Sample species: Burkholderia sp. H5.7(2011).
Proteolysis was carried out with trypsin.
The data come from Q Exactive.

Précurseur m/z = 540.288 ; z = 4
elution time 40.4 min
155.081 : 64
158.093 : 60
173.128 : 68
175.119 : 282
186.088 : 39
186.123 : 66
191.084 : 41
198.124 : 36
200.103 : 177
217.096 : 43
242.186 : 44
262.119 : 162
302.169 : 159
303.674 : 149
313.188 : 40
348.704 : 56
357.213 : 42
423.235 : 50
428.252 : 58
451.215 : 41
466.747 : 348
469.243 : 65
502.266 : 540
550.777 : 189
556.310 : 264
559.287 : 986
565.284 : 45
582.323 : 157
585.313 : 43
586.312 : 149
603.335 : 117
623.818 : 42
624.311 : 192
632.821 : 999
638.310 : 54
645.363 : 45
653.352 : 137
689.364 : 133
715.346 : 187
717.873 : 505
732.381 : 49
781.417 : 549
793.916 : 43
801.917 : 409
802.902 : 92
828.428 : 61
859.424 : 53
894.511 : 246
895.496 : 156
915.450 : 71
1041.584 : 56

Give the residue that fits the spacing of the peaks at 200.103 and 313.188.
The interval measures 113.085 and matches leucine or isoleucine (L/I), residue mass 113.084.

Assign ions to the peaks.
| m/z | ion |
|---|---|
| 175.119 | y1 +R |
| 603.335 | y5 |
| 302.169 | y5^2 |
| 732.381 | y6 +E |
| 423.235 | y7^2 +L |
| 466.747 | y8^2 +S |
| 502.266 | y9^2 +A |
| 559.287 | y10^2 +N |
| 632.821 | y11^2 +F |
| 689.364 | y12^2 +L |
| 717.873 | y13^2 +G |
| 801.917 | y15^2 +PA |
| 859.424 | y16^2 +D |
| 200.103 | b3 +GAA |
| 313.188 | b4 +L |
| 158.093 | y1-NH3 |
| 585.313 | y5-H2O |
| 586.312 | y5-NH3 |
| 715.346 | y6-NH3 |
| 828.428 | y7-NH3 |
| 915.450 | y8-NH3 |
| 550.777 | y10-NH3^2 |
| 623.818 | y11-H2O^2 |
| 624.311 | y11-NH3^2 |
| 186.088 | NA internal |
| 262.119 | FN internal |

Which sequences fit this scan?
GAALQDPAGLFNASLEGNTRR
Est. probability: 0.90

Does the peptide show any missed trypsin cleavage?
The chain stayed uncut after R20, which makes 1.